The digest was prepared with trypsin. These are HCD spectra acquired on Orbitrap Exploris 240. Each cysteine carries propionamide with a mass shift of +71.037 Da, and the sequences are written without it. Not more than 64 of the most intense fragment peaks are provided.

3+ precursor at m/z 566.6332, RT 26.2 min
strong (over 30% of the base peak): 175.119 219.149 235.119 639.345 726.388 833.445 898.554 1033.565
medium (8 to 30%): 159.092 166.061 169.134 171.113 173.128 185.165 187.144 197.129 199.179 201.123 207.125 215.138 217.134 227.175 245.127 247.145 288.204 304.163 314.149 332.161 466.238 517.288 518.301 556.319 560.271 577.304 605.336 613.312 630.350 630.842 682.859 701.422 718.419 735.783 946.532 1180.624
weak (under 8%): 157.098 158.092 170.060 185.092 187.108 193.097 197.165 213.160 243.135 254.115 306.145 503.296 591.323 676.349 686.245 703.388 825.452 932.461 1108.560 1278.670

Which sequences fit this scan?
FVSSPFSLDLSNTKR
ID confidence: 99%

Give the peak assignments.
175.119 = y_1 +R, 518.301 = y_4 +NTK, 605.336 = y_5 +S, 718.419 = y_6 +L, 833.445 = y_7 +D, 946.532 = y_8 +L, 1033.565 = y_9 +S, 517.288 = y_9++, 1180.624 = y_10 +F, 639.345 = y_11++ +P, 682.859 = y_12++ +S, 726.388 = y_13++ +S, 247.145 = b_2 +FV, 158.092 = y_1-NH3, 630.350 = y_11-H2O++, 630.842 = y_11-NH3++, 219.149 = a_2, 157.098 = internal SP-CO, 173.128 = internal SL-CO, 185.092 = internal SP, 187.108 = internal VS, 201.123 = internal SL, 217.134 = internal PF-CO, 245.127 = internal PF, 314.149 = internal SPF-H2O, 332.161 = internal SPF, 560.271 = internal PFSLD

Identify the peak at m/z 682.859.
That's y_12++ at m/z 682.859, in other words the last 12 residues (SPFSLDLSNTKR), charge 2+.

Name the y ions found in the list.
y1, y4, y5, y6, y7, y8, y9, y10, y11, y12 and y13.

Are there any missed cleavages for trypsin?
Yes, 1; the enzyme did not cut after K14.